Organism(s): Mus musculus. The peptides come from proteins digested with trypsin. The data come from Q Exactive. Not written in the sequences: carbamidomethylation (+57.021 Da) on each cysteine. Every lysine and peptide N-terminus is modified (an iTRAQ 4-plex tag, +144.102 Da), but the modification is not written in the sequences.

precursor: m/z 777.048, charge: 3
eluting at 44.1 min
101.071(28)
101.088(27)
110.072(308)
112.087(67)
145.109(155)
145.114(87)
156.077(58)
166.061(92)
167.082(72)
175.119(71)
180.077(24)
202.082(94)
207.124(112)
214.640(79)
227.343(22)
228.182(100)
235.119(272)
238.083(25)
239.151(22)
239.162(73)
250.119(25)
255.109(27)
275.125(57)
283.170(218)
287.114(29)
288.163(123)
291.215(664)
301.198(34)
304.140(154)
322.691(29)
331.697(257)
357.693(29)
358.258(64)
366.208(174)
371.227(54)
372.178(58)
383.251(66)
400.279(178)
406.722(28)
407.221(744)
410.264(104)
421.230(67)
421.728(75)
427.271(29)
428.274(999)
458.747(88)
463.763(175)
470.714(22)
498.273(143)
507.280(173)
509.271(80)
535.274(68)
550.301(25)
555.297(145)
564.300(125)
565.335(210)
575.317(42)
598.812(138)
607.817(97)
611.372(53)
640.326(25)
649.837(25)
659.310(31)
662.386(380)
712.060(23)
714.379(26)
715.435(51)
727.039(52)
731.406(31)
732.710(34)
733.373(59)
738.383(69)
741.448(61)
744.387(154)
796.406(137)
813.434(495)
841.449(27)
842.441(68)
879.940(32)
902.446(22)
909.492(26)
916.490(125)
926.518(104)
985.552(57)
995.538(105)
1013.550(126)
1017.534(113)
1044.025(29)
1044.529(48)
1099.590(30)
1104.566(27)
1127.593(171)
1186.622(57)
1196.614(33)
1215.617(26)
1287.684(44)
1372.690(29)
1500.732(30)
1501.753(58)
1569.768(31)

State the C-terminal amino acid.
K (lysine).

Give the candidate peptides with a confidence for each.
VRPNSDLSNSTGQS[+79.9663]PHHK
ID confidence: secure, 99%

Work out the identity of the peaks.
[(101.071, "imm(Q)"), (110.072, "imm(H)"), (112.087, "imm(R-NH3)"), (145.109, "whole tag"), (202.082, "int. NS"), (207.124, "int. PH-CO"), (214.640, "y2^2+"), (235.119, "int. PH"), (275.125, "int. HH"), (283.170, "y3^2+"), (291.215, "y1"), (331.697, "y4^2+"), (366.208, "y5-H3PO4^2+"), (372.178, "int. PHH"), (383.251, "b2-NH3"), (400.279, "b2"), (407.221, "b6^2+"), (410.264, "y2-H2O"), (428.274, "y2"), (458.747, "y7-H3PO4^2+"), (463.763, "b7^2+"), (470.714, "y6-NH3^2+"), (498.273, "b8-H2O^2+"), (507.280, "b8^2+"), (509.271, "y8-H3PO4^2+"), (555.297, "b9-H2O^2+"), (564.300, "b9^2+"), (565.335, "y3"), (598.812, "b10-H2O^2+"), (607.817, "b10^2+"), (611.372, "b4"), (662.386, "y4"), (731.406, "y5-H3PO4"), (744.387, "precursor-H3PO4^3+"), (796.406, "b6-NH3"), (813.434, "b6"), (902.446, "b16-H3PO4^2+"), (909.492, "b7-NH3"), (916.490, "y7-H3PO4"), (926.518, "b7"), (985.552, "a8"), (995.538, "b8-H2O"), (1013.550, "b8"), (1017.534, "y8-H3PO4"), (1104.566, "y9-H3PO4"), (1127.593, "b9"), (1196.614, "b10-H2O"), (1372.690, "b12"), (1569.768, "b14-H3PO4")]

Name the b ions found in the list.
b2, b4, b6, b7, b8, b9, b10 and b12.

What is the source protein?
MAP/microtubule affinity-regulating kinase 3 (Mark3, Q03141), residues 387 to 404.